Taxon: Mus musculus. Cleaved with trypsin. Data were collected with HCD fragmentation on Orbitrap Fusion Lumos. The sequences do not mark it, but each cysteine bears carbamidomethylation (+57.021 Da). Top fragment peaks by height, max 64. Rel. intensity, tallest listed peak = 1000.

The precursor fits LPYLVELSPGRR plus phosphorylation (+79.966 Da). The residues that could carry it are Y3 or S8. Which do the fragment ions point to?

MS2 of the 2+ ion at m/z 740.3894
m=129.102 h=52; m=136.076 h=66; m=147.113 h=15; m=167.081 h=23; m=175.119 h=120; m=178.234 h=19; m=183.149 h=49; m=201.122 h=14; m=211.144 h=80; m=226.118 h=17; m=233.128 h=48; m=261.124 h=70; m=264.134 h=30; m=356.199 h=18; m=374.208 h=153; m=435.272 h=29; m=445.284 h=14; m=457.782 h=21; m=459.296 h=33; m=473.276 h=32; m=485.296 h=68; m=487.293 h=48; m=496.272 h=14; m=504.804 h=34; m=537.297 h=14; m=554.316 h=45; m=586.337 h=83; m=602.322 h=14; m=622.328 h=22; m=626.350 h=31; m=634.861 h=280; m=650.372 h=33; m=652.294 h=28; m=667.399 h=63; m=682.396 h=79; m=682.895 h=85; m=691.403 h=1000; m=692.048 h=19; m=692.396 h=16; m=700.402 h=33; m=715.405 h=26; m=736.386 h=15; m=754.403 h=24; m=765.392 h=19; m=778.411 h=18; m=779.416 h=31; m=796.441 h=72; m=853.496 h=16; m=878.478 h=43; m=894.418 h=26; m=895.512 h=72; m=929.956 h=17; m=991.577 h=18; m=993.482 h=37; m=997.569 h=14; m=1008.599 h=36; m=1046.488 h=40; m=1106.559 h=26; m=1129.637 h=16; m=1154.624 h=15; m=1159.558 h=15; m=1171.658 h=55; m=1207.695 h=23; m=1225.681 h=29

LPYLVELS(ph)PGRR, modified at S8. The site that agrees with b(3) at 374.208, b(4) at 487.293 and y(8) at 993.482 is S8 and not Y3.

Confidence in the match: confident, 99%
Explained peaks:
  175.12 y(1)
  485.30 y(4)
  652.29 y(5)
  894.42 y(7)
  993.48 y(8)
  1106.56 y(9)
  211.14 b(2)
  374.21 b(3)
  487.29 b(4)
  715.41 b(6)
  554.32 y(5)-H3PO4
  667.40 y(6)-H3PO4
  796.44 y(7)-H3PO4
  895.51 y(8)-H3PO4
  1008.60 y(9)-H3PO4
  504.80 y(9)-H3PO4²⁺
  1171.66 y(10)-H3PO4
  586.34 y(10)-H3PO4²⁺
  634.86 y(11)-H3PO4²⁺
  356.20 b(3)-H2O
  1207.70 b(11)-H3PO4
  183.15 a(2)
  459.30 a(4)
  691.40 p-H3PO4²⁺
  233.13 int(PY-CO)
  261.12 int(PY)
  473.28 int(PYLV)
  602.32 int(PYLVE)
  136.08 Y immonium